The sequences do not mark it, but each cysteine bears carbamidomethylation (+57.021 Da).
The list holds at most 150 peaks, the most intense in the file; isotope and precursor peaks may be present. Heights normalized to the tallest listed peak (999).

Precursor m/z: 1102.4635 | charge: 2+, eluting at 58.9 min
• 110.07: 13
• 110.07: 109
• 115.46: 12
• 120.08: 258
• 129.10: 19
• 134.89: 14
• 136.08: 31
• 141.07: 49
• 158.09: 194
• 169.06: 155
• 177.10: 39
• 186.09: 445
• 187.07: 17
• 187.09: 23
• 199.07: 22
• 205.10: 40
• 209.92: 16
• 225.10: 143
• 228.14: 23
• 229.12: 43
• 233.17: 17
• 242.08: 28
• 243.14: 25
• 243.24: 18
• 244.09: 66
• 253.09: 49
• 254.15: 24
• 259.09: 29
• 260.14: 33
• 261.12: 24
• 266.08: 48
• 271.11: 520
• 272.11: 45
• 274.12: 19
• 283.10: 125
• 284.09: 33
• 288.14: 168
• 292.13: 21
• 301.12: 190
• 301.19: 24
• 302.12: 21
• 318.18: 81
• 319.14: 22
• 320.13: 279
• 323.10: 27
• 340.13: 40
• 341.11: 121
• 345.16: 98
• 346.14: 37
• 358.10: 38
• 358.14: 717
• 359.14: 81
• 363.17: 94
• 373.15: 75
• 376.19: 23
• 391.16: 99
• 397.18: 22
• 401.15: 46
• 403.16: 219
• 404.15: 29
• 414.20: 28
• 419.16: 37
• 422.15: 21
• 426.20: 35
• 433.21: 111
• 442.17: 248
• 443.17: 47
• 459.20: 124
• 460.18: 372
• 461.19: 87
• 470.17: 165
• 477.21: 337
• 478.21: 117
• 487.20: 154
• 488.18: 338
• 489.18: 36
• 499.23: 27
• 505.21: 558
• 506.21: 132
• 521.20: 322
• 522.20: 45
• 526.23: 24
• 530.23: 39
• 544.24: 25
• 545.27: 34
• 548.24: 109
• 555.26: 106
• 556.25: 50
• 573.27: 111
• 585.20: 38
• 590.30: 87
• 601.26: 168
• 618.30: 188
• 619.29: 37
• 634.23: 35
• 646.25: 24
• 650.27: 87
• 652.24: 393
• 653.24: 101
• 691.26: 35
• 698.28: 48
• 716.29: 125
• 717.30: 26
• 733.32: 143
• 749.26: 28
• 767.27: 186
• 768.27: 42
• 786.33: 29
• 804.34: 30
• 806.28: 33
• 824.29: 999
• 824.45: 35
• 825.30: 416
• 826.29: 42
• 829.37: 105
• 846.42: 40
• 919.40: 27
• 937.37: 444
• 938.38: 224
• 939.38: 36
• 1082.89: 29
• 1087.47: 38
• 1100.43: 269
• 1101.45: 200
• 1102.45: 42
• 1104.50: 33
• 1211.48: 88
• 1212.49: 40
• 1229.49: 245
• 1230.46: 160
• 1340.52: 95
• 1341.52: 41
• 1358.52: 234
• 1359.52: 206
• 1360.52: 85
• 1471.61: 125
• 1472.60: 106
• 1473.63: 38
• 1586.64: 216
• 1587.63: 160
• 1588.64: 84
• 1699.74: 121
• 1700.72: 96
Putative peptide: NADGFIDLEEYIGDMYSHD [0.99]
Mods: none
Molecular formula: C96H134N22O36S
Mass error: +3.3 ppm
Intensity explained: 74%
Protein's organism: Homo sapiens
Observed mass: 2202.912 Da
Ions assigned: {"110.07": "imm. H", "120.08": "imm. F", "136.08": "imm. Y", "158.09": "a2", "169.06": "b2-NH3", "177.10": "int(GF-CO)", "186.09": "b2", "187.07": "int(AD)", "187.09": "b2 iso1", "205.10": "int(GF)", "225.10": "int(SH)", "229.12": "int(ID)", "243.14": "int(LE)", "244.09": "int(ADG)", "253.09": "y2-H2O", "259.09": "int(EE)", "271.11": "y2", "272.11": "y2 iso1", "283.10": "b3-H2O", "284.09": "b3-NH3", "301.12": "b3", "302.12": "b3 iso1", "318.18": "int(GFI)", "320.13": "int(DGF)", "340.13": "b4-H2O", "341.11": "b4-NH3", "358.14": "b4", "359.14": "b4 iso1", "376.19": "int(FID)", "391.16": "int(ADGF)", "433.21": "int(DGFI)", "477.21": "a5", "478.21": "a5 iso1", "487.20": "b5-H2O", "488.18": "b5-NH3", "489.18": "b5-NH3 iso1", "505.21": "b5", "506.21": "b5 iso1", "521.20": "y4", "522.20": "y4 iso1", "590.30": "a6", "601.26": "b6-NH3", "618.30": "b6", "619.29": "b6 iso1", "634.23": "y5-H2O", "652.24": "y5", "653.24": "y5 iso1", "716.29": "b7-NH3", "717.30": "b7-NH3 iso1", "733.32": "b7", "749.26": "y6-H2O", "767.27": "y6", "768.27": "y6 iso1", "806.28": "y7-H2O", "824.29": "y7", "825.30": "y7 iso1", "826.29": "y7 iso2", "829.37": "b8-NH3", "937.37": "y8", "938.38": "y8 iso1", "939.38": "y8 iso2", "1087.47": "b10-NH3", "1100.43": "y9", "1104.50": "b10", "1211.48": "y10-H2O", "1229.49": "y10", "1340.52": "y11-H2O", "1341.52": "y11-H2O iso1", "1358.52": "y11", "1359.52": "y11 iso1", "1360.52": "y11 iso2", "1471.61": "y12", "1472.60": "y12 iso1", "1586.64": "y13", "1699.74": "y14"}

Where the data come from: Sample species: Homo sapiens. Precursors were fragmented using HCD.